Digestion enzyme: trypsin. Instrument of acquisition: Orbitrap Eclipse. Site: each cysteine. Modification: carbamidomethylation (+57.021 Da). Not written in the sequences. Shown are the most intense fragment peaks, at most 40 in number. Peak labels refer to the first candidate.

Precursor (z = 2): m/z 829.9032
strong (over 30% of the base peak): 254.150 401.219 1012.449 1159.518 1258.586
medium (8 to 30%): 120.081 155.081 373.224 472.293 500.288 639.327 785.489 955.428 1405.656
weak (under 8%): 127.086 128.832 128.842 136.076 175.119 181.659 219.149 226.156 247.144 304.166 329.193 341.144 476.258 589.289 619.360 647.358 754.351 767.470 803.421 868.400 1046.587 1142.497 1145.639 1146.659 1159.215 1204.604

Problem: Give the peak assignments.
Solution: 120.081 -> imm(F), 127.086 -> a2, 136.076 -> imm(Y), 155.081 -> b2, 175.119 -> y1, 219.149 -> internal-VF-28, 226.156 -> a3, 247.144 -> internal-VF, 254.150 -> b3, 304.166 -> internal-GVF, 329.193 -> y3, 373.224 -> a4, 401.219 -> b4, 472.293 -> a5, 476.258 -> y4, 500.288 -> b5, 619.360 -> a6, 639.327 -> y5, 647.358 -> b6, 754.351 -> y6, 868.400 -> y7, 955.428 -> y8, 1012.449 -> y9, 1142.497 -> y10-17, 1159.518 -> y10, 1258.586 -> y11, 1405.656 -> y12

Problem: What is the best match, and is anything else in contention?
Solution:
1. PGVFVFGSNDYFGPR 99%